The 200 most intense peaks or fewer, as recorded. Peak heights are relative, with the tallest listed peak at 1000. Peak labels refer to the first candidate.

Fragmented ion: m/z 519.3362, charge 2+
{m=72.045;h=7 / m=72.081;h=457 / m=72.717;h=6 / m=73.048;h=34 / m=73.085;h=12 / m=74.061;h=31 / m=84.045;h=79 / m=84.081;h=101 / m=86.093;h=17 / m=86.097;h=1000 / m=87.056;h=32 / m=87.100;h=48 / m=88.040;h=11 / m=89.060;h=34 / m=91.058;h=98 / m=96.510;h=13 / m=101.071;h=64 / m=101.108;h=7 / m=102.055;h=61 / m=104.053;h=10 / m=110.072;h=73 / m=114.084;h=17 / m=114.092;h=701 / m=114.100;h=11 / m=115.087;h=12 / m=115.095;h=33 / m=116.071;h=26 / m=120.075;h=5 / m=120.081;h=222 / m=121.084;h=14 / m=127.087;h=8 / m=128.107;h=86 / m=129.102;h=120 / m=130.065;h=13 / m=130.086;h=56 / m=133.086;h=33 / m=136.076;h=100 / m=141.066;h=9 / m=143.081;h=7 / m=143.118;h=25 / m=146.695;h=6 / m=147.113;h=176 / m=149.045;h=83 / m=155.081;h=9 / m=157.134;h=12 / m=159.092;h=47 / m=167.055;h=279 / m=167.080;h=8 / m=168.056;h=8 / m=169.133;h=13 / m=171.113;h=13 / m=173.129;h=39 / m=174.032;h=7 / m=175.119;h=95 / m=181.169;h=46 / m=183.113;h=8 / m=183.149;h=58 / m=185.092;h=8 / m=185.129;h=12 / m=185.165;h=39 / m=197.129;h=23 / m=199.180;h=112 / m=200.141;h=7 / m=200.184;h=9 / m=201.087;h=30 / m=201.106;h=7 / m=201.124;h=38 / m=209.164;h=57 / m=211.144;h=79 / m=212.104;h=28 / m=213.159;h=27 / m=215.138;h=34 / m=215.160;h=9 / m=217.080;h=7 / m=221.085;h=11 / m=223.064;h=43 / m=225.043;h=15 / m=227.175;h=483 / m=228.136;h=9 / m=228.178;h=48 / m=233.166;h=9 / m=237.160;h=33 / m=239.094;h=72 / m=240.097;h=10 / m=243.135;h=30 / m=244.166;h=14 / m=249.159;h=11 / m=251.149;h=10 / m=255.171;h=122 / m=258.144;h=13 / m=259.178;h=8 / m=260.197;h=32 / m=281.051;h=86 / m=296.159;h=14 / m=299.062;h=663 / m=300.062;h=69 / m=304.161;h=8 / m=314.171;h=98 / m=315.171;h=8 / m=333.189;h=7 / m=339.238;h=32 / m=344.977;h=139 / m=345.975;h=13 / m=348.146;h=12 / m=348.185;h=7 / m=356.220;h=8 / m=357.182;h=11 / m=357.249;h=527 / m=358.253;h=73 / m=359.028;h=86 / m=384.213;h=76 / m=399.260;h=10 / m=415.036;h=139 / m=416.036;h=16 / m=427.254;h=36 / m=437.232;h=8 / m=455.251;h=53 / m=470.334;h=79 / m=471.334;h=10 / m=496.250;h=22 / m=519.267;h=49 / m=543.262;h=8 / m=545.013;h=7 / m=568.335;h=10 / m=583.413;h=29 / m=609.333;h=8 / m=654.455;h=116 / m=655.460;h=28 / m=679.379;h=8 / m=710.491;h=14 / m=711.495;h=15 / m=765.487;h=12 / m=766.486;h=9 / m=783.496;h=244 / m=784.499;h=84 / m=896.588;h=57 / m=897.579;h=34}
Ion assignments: imm(L/I) at 86.097 | a1 at 114.092 | y3 at 357.249 | a2 at 227.175 | imm(V) at 72.081 | y7 at 783.496 | y1 at 147.113 | b2 at 255.171 | y1-18 at 129.102 | y6 at 654.455 | imm(K-17) at 84.081 | int LEA at 314.171 | y7 M+1 at 784.499 | int LP at 211.144 | imm(E-18) at 84.045 | y4 at 470.334 | b3 at 384.213 | y3 M+1 at 358.253 | imm(E) at 102.055 | int LP-28 at 183.149 | y8 at 896.588 | y1-17 at 130.086 | b4 at 455.251 | a2 M+1 at 228.178 | imm(L/I) M+1 at 87.100 | a4 at 427.254 | int LE-28 at 215.138 | a1 M+1 at 115.095 | b2-18 at 237.160 | y2 at 260.197 | y3-18 at 339.238 | int LE at 243.135 | int EA at 201.087 | y5 at 583.413 | y6 M+1 at 655.460 | int LEA-18 at 296.159 | int AL at 185.129 | imm(V) M+1 at 73.085 | y7-18 at 765.487 | int AL-28 at 157.134 | b5 at 568.335 | y4 M+1 at 471.334 | y7-18 M+1 at 766.486 | a3 at 356.220 | imm(K) at 101.108
Best hit: (ac)-VLEALLPLK
Conf.: high, 90%
Formula: C50H88N10O13; Calculated mass: 1036.6532 Da; Precursor mass error: +4.4 ppm; Explained intensity: 59%; Protein: Fatty acid synthase (FASN, P49327); Residues: 2383-2391

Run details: Sample source (organism): Homo sapiens. Proteins were digested with trypsin. Measured on Q Exactive Plus (HCD).